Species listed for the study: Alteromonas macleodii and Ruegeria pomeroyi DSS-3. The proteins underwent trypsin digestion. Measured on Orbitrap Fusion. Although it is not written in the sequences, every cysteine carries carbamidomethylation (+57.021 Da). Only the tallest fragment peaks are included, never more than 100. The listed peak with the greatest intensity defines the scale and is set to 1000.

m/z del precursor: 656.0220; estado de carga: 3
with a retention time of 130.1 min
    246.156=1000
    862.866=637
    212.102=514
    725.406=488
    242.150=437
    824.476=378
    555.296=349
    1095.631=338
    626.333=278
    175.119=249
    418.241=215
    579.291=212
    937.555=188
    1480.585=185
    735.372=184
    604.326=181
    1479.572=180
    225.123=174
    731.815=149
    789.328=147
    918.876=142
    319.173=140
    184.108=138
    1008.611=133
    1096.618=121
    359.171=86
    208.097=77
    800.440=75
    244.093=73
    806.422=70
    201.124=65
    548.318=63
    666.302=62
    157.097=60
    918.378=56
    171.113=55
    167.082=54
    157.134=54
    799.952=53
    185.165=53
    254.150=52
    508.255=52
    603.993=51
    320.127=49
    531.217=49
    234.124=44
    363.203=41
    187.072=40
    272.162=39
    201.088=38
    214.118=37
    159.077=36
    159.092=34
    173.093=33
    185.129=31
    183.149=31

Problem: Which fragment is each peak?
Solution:
y1 +R: 175.119
y3 +SG: 319.173
y4 +V: 418.241
y5 +H: 555.296
y6 +A: 626.333
y7 +V: 725.406
y7^2: 363.203
y8 +V: 824.476
y9 +L: 937.555
y11 +SA: 1095.631
y11^2: 548.318
y18^3: 603.993
b2 +GV: 157.097
b3 +P: 254.150
internal GDA: 244.093
internal ALS: 272.162
internal FGD: 320.127
internal PNF: 359.171
internal PNFGD: 531.217

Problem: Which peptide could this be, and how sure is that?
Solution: GVPNFGDALSALVVAHVSGR
Confidence: very high, 99%